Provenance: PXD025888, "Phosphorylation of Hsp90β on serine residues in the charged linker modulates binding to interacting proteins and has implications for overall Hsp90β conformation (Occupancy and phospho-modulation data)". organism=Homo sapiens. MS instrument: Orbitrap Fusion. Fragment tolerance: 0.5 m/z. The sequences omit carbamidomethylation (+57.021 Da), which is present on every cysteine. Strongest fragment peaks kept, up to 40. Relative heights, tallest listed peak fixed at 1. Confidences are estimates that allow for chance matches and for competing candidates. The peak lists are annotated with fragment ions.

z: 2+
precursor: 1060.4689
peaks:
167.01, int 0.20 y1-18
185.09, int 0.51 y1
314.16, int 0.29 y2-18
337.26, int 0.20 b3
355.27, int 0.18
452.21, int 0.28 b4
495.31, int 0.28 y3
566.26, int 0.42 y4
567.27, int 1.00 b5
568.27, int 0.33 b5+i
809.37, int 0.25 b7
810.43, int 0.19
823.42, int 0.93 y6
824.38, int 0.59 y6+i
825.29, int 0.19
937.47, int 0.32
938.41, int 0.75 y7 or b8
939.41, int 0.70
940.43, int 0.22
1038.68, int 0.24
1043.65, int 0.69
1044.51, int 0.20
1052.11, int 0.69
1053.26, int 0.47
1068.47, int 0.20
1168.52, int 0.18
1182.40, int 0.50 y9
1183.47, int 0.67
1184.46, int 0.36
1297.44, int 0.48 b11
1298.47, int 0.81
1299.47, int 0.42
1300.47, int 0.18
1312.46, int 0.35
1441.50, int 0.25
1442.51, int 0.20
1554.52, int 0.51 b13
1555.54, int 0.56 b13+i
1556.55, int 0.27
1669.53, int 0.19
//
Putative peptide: GIR(+10.01)DDIEEEDDQEAYFR(+10.01)
Confidence: 99%
Modifications: a heavy SILAC label on R3 and a heavy SILAC label on R17 | Chemical formula: C76[13C]12H130N16[15N]8O36 | Calculated mass: 2118.9245 Da | Backbone bonds with an ion: 9 of 16 | Protein match: ATP-dependent RNA helicase DDX42 (DDX42, Q86XP3) | Residues: 146-162 | Species: Homo sapiens | Precursor neutral mass: 2118.923 Da | Order not shown by the fragments: G1-R3, I6-E7, E9-D11, Q12-E13, Y15-F16